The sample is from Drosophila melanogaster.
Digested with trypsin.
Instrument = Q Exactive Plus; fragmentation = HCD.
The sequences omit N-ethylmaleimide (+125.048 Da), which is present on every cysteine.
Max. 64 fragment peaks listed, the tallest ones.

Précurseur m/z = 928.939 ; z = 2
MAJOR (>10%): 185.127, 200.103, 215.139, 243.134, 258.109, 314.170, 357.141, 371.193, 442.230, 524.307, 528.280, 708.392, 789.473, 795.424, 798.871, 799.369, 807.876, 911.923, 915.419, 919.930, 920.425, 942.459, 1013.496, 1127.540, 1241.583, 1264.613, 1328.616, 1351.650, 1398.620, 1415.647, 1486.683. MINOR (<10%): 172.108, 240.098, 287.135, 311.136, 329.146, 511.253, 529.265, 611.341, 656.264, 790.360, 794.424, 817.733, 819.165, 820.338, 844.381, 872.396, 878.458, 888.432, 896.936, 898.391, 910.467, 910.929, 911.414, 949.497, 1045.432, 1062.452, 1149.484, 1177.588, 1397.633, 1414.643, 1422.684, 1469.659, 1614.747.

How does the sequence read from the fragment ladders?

For the precursor at m/z 928.939 in charge state 2+, the neutral mass is 1855.863 Da.

y series, C-terminal end first, starting from the mass of water plus a proton (19.018):
y1 185.127: +166.109 = R(+10.01)
y2 314.170: +129.043 = E
y4 524.307: +210.137 = a gap that fits L/I + P (order open)
y5 611.341: +87.034 = S
y6 708.392: +97.051 = P
y7 795.424: +87.032 = S
y8 942.459: +147.035 = M(+15.99)
y9 1013.496: +71.037 = A
y10 1127.540: +114.044 = N
y11 1241.583: +114.043 = N
y12 1328.616: +87.033 = S
y13 1415.647: +87.031 = S
y14 1486.683: +71.036 = A
y15 1614.747: +128.064 = Q
Final y -> MH+: 242.12 = a gap that fits E + L/I, or K + N (order open)

b series, read from the N-terminus, beginning at a proton (1.007):
b2 243.134: +242.127 = a gap that fits E + L/I, or K + N (order open)
b3 371.193: +128.059 = Q
b4 442.230: +71.037 = A
b5 529.265: +87.035 = S
b? 844.381: +315.116 = a gap that fits E + W (order open)
b? 915.419: +71.038 = A
b? 1062.452: +147.033 = M(+15.99)
b? 1149.484: +87.032 = S

From these steps alone: <242.127>QASSNNAM[Oxidation]SPS<210.137>ER[Label:13C(6)15N(4)].

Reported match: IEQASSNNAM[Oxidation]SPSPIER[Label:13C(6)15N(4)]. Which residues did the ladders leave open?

Gap 242.127 -> IE (242.127)
Gap 210.137 -> PI (210.137)
Calculated mass 1855.861 Da; observed 1855.863 Da.

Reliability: very strong
Fragment annotation:
- 172.108: internal-QA-CO
- 185.127: y(1)
- 200.103: internal-QA
- 215.139: a(2)
- 240.098: internal-EQ-H2O
- 243.134: b(2)
- 258.109: internal-EQ
- 287.135: internal-QAS
- 311.136: internal-EQA-H2O
- 314.170: y(2)
- 329.146: internal-EQA
- 371.193: b(3)
- 442.230: b(4)
- 511.253: b(5)-H2O
- 524.307: y(4)
- 529.265: b(5)
- 611.341: y(5)
- 708.392: y(6)
- 795.424: y(7)
- 798.871: y(15)-H2O++
- 799.369: y(15)-NH3++
- 807.876: y(15)++
- 844.381: b(8)
- 872.396: y(16)++
- 878.458: y(8)-CH4SO
- 896.936: p-CH4SO++
- 898.391: b(9)-NH3
- 915.419: b(9)
- 919.930: p-H2O++
- 920.425: p-NH3++
- 942.459: y(8)
- 949.497: y(9)-CH4SO
- 1013.496: y(9)
- 1045.432: b(10)-NH3
- 1062.452: b(10)
- 1127.540: y(10)
- 1149.484: b(11)
- 1177.588: y(11)-CH4SO
- 1241.583: y(11)
- 1264.613: y(12)-CH4SO
- 1328.616: y(12)
- 1351.650: y(13)-CH4SO
- 1397.633: y(13)-H2O
- 1398.620: y(13)-NH3
- 1415.647: y(13)
- 1422.684: y(14)-CH4SO
- 1469.659: y(14)-NH3
- 1486.683: y(14)
- 1614.747: y(15)